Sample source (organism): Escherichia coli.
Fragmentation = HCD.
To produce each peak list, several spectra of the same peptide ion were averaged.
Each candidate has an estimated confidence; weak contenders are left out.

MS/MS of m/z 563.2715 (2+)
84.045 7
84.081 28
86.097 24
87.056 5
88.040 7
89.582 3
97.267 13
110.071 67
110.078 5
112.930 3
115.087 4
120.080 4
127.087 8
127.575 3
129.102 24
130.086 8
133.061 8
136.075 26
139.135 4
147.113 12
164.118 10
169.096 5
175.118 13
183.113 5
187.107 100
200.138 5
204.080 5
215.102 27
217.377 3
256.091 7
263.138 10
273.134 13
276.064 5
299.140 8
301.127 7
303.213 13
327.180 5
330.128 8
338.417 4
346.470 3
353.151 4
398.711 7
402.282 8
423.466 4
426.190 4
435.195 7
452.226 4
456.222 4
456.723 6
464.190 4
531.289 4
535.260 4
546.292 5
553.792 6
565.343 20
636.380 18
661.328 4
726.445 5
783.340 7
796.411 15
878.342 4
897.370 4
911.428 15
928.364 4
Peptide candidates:
1. DVDC[Carbamidomethyl]AYVRK: 0.99
Modifications: carbamidomethylation on C4
Calculated mass: 1124.5284 Da
Residues the ladder does not order: D1-V2
Fragment ions: 147.11: y1; 303.21: y2; 402.28: y3; 565.34: y4; 636.38: y5; 796.41: y6; 398.71: y6++; 456.22: y7++; 215.10: b2; 330.13: b3; 129.10: y1-H2O; 130.09: y1-NH3; 88.04: a1; 187.11: a2; 263.14: internal-YV; 276.06: internal-DC[Carbamidomethyl]; 84.08: Imm-K-NH3; 136.08: Imm-Y